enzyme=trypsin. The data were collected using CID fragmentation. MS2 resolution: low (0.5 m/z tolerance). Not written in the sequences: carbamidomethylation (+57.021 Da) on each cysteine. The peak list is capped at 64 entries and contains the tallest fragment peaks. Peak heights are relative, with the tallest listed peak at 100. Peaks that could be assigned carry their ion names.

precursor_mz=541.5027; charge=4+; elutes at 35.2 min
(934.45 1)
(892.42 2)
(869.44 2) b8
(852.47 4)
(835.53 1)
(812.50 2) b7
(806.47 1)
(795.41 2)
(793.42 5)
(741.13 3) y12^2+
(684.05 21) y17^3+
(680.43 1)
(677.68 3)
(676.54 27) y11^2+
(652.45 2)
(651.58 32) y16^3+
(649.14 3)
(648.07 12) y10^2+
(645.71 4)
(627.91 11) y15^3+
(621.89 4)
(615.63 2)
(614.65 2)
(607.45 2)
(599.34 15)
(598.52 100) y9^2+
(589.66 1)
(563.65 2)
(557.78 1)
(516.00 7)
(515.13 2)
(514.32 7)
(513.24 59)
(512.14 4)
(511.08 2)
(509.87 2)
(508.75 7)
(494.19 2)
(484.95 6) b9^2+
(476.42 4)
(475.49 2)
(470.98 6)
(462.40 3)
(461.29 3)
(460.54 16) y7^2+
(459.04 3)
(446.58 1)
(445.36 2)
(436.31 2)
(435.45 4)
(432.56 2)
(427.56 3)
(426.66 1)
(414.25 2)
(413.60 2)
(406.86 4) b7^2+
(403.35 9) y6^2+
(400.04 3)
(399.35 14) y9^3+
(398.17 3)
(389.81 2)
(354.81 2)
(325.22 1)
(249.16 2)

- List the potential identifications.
  NPARDEEGVFENNRVTCR (99%)

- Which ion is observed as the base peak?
  The ion y9^2+ accounts for m/z 598.52: the last 9 residues (FENNRVTCR), charge 2+.

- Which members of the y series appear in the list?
  y6, y7, y9, y10, y11, y12, y15, y16 and y17.